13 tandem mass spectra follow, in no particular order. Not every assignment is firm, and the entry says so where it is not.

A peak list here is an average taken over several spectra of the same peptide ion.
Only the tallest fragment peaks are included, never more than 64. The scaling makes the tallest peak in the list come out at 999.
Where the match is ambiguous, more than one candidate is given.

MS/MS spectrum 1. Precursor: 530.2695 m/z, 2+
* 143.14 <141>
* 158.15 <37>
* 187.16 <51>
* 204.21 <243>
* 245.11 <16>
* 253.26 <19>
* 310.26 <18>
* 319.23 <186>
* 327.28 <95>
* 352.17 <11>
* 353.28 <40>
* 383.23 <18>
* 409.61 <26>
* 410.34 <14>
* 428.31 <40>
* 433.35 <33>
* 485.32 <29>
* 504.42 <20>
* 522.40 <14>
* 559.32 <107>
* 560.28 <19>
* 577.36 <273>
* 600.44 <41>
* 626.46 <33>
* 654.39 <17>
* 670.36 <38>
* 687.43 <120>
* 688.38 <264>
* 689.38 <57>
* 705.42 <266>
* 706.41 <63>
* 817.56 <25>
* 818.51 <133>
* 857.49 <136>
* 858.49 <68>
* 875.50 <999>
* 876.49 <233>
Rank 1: ALGLQEEDGK
Confidence: confident, 99%
Mods: none
Peak labels: y2-NH3+ 187.16, y2+ 204.21, y3+ 319.23, a4+ 327.28, y6++ 353.28, y5-H2O+ 559.32, y5+ 577.36, y6-H2O+ 687.43, y6-NH3+ 688.38, y6-NH3+ M+1 689.38, y6+ 705.42, y6+ M+1 706.41, y7+ 818.51, y8-H2O+ 857.49, y8+ 875.50, y8+ M+1 876.49

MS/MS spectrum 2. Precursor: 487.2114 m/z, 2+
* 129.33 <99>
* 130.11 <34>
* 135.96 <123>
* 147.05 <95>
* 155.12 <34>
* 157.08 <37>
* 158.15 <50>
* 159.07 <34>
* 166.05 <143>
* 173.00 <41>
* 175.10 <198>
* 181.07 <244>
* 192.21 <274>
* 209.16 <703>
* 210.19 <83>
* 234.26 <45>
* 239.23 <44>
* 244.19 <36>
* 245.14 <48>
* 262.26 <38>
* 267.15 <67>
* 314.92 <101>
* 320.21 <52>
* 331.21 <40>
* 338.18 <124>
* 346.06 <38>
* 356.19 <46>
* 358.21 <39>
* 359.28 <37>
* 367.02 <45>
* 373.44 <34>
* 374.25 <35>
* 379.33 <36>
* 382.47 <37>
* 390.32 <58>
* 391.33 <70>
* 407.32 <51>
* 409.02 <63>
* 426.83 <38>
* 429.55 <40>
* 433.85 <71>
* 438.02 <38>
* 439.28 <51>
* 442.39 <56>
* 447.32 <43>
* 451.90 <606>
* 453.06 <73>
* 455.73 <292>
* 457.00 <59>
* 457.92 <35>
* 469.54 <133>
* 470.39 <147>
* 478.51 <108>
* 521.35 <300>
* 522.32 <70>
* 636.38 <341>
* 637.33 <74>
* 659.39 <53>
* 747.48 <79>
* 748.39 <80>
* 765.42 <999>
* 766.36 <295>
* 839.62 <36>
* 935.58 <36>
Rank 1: AHEDMQSR
Confidence: confident, 99%
Mods: none
Peak labels: y1-H2O+ 157.08, y1-NH3+ 158.15, y1+ 175.10, a2+ 181.07, b2+ 209.16, y2-H2O+ 244.19, y2-NH3+ 245.14, y2+ 262.26, b3-H2O+ 320.21, b3+ 338.18, y3+ 390.32, y7++ 451.90, prec-H2O++ 478.51, y4+ 521.35, y4+ M+1 522.32, y5+ 636.38, y5+ M+1 637.33, y6-H2O+ 747.48, y6-NH3+ 748.39, y6+ 765.42, y6+ M+1 766.36

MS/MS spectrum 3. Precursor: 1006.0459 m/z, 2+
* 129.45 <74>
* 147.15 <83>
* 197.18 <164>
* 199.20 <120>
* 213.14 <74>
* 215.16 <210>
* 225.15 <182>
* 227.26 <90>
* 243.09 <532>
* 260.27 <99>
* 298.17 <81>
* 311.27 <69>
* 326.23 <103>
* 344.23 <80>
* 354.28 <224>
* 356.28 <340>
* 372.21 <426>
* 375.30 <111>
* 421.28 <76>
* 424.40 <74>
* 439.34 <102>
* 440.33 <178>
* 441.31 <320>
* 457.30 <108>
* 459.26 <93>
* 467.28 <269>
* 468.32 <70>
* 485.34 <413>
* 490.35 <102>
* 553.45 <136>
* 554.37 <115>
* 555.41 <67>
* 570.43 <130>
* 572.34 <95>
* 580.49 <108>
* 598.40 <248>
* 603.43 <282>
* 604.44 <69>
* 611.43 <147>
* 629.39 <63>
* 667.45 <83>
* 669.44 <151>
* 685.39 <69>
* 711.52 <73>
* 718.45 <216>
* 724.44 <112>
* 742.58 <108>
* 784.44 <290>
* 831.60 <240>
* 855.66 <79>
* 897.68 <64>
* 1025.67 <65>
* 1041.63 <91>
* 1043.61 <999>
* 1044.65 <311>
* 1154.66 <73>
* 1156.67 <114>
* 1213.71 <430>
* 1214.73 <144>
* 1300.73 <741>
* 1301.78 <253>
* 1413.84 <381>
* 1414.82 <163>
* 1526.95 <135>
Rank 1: ELELLISGLPDIDLDDLK
Confidence: confident, 99%
Mods: none
Peak labels: y1+ 147.15, a2+ 215.16, b2-H2O+ 225.15, b2+ 243.09, y2+ 260.27, a3+ 344.23, b3-H2O+ 354.28, b3+ 372.21, y3+ 375.30, a4+ 457.30, b4-H2O+ 467.28, b4+ 485.34, y4+ 490.35, a5+ 570.43, b5-H2O+ 580.49, b5+ 598.40, y5+ 603.43, y5+ M+1 604.44, b6+ 711.52, y6+ 718.45, y7+ 831.60, b8+ 855.66, y9-H2O+ 1025.67, y9+ 1043.61, y9+ M+1 1044.65, y10+ 1156.67, y11+ 1213.71, y11+ M+1 1214.73, y12+ 1300.73, y12+ M+1 1301.78, y13+ 1413.84, y13+ M+1 1414.82, y14+ 1526.95

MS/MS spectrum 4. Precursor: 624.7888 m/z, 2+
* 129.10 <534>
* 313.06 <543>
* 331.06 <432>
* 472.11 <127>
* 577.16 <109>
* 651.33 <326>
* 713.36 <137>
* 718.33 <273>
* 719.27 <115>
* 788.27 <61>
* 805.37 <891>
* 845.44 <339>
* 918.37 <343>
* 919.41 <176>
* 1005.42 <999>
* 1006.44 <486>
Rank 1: DQSLSNENVDK
Confidence: probable, 90%
Mods: none
Peak labels: y1-H2O+ 129.10, b3-H2O+ 313.06, b3+ 331.06, y6+ 718.33, y6+ M+1 719.27, y7-NH3+ 788.27, y7+ 805.37, y8+ 918.37, y8+ M+1 919.41, y9+ 1005.42, y9+ M+1 1006.44

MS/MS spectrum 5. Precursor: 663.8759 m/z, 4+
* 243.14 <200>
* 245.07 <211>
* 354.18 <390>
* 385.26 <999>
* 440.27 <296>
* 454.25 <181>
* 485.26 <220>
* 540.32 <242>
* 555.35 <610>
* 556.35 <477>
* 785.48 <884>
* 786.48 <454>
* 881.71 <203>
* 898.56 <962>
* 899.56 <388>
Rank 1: AAQTVLIVEDLVTSGASVLETVAPLR
Confidence: possible, 60%
Peak labels: a3+ 243.14, b4-H2O+ 354.18, y3+ 385.26, b5-NH3+ 454.25, y5+ 555.35, y7+ 785.48, y7+ M+1 786.48, y8-NH3+ 881.71, y8+ 898.56, y8+ M+1 899.56

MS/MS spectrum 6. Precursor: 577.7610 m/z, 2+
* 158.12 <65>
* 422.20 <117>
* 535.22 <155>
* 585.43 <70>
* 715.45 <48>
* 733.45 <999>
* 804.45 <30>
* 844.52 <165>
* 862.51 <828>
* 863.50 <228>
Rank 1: EYEMALQDR
Confidence: probable, 90%
Mods: none
Peak labels: y1-NH3+ 158.12, b3+ 422.20, b4-H2O+ 535.22, y5-NH3+ 585.43, y6-H2O+ 715.45, y6+ 733.45, y7-H2O+ 844.52, y7+ 862.51, y7+ M+1 863.50

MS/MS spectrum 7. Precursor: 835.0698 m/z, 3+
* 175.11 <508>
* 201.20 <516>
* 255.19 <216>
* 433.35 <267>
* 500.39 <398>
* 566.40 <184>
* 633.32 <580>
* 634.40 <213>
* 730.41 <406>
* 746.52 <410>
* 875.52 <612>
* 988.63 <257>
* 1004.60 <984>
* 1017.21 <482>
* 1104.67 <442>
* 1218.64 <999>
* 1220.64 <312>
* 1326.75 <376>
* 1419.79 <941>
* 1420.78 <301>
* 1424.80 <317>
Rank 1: AQASLIHDDEPPEIKEDDDIPR
Confidence: possible, 60%
Peak labels: y1+ 175.11, y2-NH3+ 255.19, y4+ 500.39, b6-H2O+ 566.40, y6+ 730.41, y17++ 1017.21, y11+ 1326.75

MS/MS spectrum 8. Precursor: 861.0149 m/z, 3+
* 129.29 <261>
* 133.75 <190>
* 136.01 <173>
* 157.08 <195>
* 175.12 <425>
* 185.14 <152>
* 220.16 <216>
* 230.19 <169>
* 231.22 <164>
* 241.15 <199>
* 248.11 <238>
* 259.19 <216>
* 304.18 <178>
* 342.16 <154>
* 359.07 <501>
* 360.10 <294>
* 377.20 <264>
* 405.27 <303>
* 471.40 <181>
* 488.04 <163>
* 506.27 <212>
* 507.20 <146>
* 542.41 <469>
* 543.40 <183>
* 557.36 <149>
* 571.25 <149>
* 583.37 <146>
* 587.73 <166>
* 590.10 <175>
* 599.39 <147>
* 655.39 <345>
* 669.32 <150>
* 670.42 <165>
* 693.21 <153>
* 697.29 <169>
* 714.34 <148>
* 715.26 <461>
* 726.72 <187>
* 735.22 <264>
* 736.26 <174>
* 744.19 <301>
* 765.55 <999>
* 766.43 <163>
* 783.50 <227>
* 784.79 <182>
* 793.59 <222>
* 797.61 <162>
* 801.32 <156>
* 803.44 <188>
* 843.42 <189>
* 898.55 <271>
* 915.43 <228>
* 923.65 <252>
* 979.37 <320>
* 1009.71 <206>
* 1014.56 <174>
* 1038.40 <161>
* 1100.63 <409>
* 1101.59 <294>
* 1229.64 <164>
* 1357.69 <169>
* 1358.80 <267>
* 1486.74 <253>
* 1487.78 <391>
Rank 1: C[Carbamidomethyl]SEETQEMVEEQ[Deamidated]SDDQLHTER
Confidence: likely, 75%
Other contenders: C[Carbamidomethyl]SEETQ[Deamidated]EMVEEQSDDQLHTER (unlikely, 20%)
Too few site-determining ions to place the modification firmly.
Peak labels for the leading candidate: y1+ 175.12, a2+ 220.16, b2-H2O+ 230.19, b2+ 248.11, y2+ 304.18, b3+ 377.20, y3+ 405.27, b4+ 506.27, y4+ 542.41, y4+ M+1 543.40, y5+ 655.39, b6+ 735.22, y12++ 744.19, y6-H2O+ 765.55, y6-H2O+ M+1 766.43, y6+ 783.50, y7+ 898.55, y17++ 1038.40, y9+ 1100.63, y9+ M+1 1101.59, y10+ 1229.64, y11+ 1358.80, y12+ 1487.78

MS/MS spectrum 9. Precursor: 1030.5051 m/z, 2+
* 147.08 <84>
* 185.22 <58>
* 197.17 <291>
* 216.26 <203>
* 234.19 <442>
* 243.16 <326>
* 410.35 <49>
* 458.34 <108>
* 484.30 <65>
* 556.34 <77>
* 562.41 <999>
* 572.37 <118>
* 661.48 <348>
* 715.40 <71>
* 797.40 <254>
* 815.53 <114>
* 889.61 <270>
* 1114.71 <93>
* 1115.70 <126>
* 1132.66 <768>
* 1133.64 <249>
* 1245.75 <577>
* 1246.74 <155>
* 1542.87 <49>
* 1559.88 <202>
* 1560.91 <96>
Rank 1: ELEEANELNEDLVSQISK
Confidence: confident, 99%
Mods: none
Peak labels: y1+ 147.08, y2-H2O+ 216.26, y2+ 234.19, b2+ 243.16, y4-NH3+ 458.34, b4-NH3+ 484.30, y5+ 562.41, b5+ 572.37, y6+ 661.48, b7-H2O+ 797.40, b7+ 815.53, y8+ 889.61, y10-H2O+ 1114.71, y10-NH3+ 1115.70, y10+ 1132.66, y10+ M+1 1133.64, y11+ 1245.75, y11+ M+1 1246.74, y14-NH3+ 1542.87, y14+ 1559.88, y14+ M+1 1560.91

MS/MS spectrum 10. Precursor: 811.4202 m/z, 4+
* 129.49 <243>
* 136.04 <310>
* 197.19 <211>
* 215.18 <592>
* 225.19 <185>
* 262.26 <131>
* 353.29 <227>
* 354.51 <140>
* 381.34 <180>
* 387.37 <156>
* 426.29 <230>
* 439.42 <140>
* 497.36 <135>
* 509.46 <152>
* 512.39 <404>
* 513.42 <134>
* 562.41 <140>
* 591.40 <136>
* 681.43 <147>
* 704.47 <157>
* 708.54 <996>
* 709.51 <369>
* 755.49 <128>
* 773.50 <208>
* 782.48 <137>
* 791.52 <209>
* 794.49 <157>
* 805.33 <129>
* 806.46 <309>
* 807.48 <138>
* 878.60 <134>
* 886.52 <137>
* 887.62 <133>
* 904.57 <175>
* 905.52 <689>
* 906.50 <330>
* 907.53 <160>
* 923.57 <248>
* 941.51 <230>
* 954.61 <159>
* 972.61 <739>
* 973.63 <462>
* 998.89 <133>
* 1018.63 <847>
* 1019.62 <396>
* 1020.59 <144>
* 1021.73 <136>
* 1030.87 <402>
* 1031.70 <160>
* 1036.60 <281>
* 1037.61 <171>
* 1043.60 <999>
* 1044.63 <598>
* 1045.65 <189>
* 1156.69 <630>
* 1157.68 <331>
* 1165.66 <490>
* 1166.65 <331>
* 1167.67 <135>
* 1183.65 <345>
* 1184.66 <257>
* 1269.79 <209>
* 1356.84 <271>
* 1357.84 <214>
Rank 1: ELGVQC[Carbamidomethyl]HVLFPSSATM[Oxidation]LSLLAYTPVHIDK
Confidence: confident, 99%
Mods: carbamidomethylation on C6 and oxidation on M16
Peak labels: Y immonium 136.04, a2+ 215.18, b2-H2O+ 225.19, y2+ 262.26, b4-H2O+ 381.34, y4+ 512.39, y4+ M+1 513.42, y6+ 708.54, y6+ M+1 709.51, y7-H2O+ 791.52, b7-H2O+ 806.46, b16-H2O++ 878.60, b8-H2O+ 905.52, b8-H2O+ M+1 906.50, b8+ 923.57, y8-H2O+ 954.61, y8+ 972.61, y8+ M+1 973.63, b9-H2O+ 1018.63, b9-H2O+ M+1 1019.62, y19++ 1030.87, b9+ 1036.60, b9+ M+1 1037.61, y9+ 1043.60, y9+ M+1 1044.63, y10+ 1156.69, y10+ M+1 1157.68, b10-H2O+ 1165.66, b10-H2O+ M+1 1166.65, b10+ 1183.65, b10+ M+1 1184.66, y11+ 1269.79, y12+ 1356.84, y12+ M+1 1357.84

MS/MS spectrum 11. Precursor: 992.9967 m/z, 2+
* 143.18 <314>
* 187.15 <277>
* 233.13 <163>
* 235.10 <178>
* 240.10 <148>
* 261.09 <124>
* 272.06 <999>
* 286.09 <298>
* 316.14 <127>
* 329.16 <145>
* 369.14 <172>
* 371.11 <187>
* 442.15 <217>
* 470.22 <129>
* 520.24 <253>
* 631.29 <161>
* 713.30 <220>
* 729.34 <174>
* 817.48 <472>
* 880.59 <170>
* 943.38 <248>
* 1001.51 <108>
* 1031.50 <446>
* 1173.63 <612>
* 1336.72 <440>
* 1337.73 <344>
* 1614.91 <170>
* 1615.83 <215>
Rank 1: AEAVDYYAATLAQVVGSEK
Confidence: probable, 90%
Mods: none | Organism: Zea mays
Peak labels: b3+ 272.06, b4+ 371.11, b6-H2O+ 631.29, y7-NH3+ 729.34, y8+ 817.48, y10+ 1031.50, y12+ 1173.63, y13+ 1336.72, y13+ M+1 1337.73, y15+ 1614.91

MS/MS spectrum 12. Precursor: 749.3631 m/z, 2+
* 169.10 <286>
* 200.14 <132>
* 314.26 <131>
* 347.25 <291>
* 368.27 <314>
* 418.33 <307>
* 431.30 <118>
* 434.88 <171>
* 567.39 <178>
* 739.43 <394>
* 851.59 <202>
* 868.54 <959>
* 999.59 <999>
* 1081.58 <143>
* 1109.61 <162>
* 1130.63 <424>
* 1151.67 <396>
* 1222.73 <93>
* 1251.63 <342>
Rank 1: AAGPAMMHPSEAVTK
Confidence: probable, 90%
Mods: none
Peak labels: b3+ 200.14, y3+ 347.25, b5+ 368.27, y4+ 418.33, y8++ 434.88, b12-H2O++ 567.39, a8+ 739.43, y8-NH3+ 851.59, y8+ 868.54, y9+ 999.59, y10+ 1130.63, b12+ 1151.67, a13+ 1222.73

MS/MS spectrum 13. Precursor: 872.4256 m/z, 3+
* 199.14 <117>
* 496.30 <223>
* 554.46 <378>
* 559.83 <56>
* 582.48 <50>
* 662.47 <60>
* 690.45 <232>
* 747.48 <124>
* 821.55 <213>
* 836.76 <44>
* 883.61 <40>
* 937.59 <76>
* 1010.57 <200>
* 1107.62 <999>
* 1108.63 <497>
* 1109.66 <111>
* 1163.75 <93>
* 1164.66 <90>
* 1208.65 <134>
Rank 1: ETHQIVIDNLDETPTYGGWVEAK
Confidence: probable, 90%
Mods: none
Peak labels: b4+ 496.30, y10++ 554.46, b10++ 582.48, b6-H2O+ 690.45, b7+ 821.55, y9+ 1010.57, y10+ 1107.62, y10+ M+1 1108.63, b10+ 1163.75, y11+ 1208.65

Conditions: The sample is from Zea mays. Note that fragmentation was by HCD. MS2 resolution: low (0.5 m/z tolerance).